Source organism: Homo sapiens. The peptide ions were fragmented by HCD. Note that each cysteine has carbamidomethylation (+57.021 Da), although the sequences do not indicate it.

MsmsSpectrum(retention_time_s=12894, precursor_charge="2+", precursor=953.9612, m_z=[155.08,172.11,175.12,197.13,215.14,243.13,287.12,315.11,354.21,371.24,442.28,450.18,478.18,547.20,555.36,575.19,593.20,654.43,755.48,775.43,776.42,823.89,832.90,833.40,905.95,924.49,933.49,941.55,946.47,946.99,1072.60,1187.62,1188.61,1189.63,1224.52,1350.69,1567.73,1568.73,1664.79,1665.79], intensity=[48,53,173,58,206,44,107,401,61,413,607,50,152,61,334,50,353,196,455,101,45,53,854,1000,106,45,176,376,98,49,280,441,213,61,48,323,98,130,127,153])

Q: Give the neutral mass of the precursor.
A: The m/z less the proton mass (1.00728), all multiplied by 2, is 1905.908 Da.

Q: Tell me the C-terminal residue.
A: R, arginine.

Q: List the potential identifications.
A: ELPGCYDMWTVIAPVR 0.99

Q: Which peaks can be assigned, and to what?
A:
- 155.08: internal-PG
- 175.12: y1
- 197.13: internal-PV
- 215.14: a2
- 243.13: b2
- 315.11: internal-PGC
- 354.21: y3-NH3
- 371.24: y3
- 442.28: y4
- 478.18: internal-PGCY
- 555.36: y5
- 593.20: internal-PGCYD
- 654.43: y6
- 755.48: y7
- 823.89: y14-H2O^2+
- 832.90: y14^2+
- 833.40: y14^2+ M+1
- 941.55: y8
- 1072.60: y9
- 1187.62: y10
- 1350.69: y11
- 1567.73: y13
- 1568.73: y13 M+1
- 1664.79: y14
- 1665.79: y14 M+1

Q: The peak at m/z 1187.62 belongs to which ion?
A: What appears at m/z 1187.62 is y10, namely the last 10 residues (DMWTVIAPVR), charge 1+.

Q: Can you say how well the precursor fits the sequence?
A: theoretical_mz=953.9631; error=-2.0 ppm.

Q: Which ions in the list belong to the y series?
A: y1, y3, y4, y5, y6, y7, y8, y9, y10, y11, y13 and y14.

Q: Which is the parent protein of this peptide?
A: Cleavage and polyadenylation specificity factor subunit 1 (CPSF1, Q10570), residues 528 to 543.